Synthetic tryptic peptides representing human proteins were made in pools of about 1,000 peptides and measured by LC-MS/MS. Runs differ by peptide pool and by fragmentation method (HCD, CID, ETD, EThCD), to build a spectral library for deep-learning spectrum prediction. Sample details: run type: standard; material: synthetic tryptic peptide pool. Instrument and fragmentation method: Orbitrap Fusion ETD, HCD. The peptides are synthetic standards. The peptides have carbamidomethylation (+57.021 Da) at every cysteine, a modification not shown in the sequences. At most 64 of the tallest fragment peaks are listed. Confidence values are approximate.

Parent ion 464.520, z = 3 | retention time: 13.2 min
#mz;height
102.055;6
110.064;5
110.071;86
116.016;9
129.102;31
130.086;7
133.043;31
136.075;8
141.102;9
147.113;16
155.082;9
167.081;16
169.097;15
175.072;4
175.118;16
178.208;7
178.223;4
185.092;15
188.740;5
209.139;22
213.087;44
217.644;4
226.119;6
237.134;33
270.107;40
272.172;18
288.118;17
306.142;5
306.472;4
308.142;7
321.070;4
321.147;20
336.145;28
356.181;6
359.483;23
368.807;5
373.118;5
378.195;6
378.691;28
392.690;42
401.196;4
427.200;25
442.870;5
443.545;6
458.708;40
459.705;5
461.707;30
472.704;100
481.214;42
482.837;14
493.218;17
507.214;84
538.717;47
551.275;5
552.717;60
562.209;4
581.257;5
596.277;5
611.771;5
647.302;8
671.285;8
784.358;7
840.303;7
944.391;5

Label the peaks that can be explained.
110.064	b2-18^2+
110.071	H immonium
133.043	C(cam) immonium
209.139	a2
237.134	b2
270.107	y3-18
288.118	y3
336.145	b5^2+
356.181	b3-18
373.118	int(CPD)
392.690	b6^2+
472.704	b7^2+
552.717	b8^2+
671.285	b5
784.358	b6
840.303	y7-18
944.391	b7

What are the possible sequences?
HVHCHLCCPDG
Reliability: 99%

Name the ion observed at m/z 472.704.
What appears at m/z 472.704 is b7^2+, namely the first 7 residues (HVHCHLC), charge 2+.

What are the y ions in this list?
y3.

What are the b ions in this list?
b2, b5, b6, b7 and b8.